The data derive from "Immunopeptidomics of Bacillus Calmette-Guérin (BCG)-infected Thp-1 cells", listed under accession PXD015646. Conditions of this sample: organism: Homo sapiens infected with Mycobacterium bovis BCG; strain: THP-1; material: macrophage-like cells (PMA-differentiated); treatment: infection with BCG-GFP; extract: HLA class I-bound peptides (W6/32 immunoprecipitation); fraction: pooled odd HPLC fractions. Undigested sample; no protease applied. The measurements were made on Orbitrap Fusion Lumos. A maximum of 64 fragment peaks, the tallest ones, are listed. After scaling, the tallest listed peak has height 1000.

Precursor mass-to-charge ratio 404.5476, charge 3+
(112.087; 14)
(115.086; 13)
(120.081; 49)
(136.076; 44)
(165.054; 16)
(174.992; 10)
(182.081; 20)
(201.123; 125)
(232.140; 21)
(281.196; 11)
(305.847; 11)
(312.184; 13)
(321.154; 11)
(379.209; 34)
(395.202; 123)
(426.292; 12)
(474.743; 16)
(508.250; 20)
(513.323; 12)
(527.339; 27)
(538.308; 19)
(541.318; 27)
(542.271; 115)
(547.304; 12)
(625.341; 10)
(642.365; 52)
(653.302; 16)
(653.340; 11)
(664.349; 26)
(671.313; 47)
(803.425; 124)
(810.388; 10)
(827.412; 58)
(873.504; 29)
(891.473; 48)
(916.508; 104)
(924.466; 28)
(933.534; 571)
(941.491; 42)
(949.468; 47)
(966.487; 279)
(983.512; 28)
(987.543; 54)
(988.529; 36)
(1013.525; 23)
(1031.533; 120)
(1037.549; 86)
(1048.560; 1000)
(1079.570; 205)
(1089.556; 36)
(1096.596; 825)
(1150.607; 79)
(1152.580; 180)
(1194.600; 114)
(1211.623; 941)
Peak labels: 182.08 = y1+, 395.20 = y3+, 542.27 = y4+, 671.31 = y5+, 827.41 = y6+, 983.51 = y7+, 1096.60 = y8+, 541.32 = b4+, 321.15 = y2-NH3+, 653.30 = y5-H2O+, 810.39 = y6-NH3+, 966.49 = y7-NH3+, 1079.57 = y8-NH3+, 653.34 = b5-NH3+, 1013.53 = b8-NH3+, 201.12 = a2+, 513.32 = a4+, 1211.62 = precursor+, 426.29 = int. LRR, 112.09 = imm. R-NH3, 120.08 = imm. F, 136.08 = imm. Y
Best hit: DLRREFGRY (0.99)
Mods: none | Formula: C53H82N18O15 | Monoisotopic mass: 1210.6207 Da | Matched intensity: 50% | Bonds covered: 7 of 8 | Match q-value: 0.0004 | Measured neutral mass: 1210.621 Da | Residues whose order the peaks leave open: G7-R8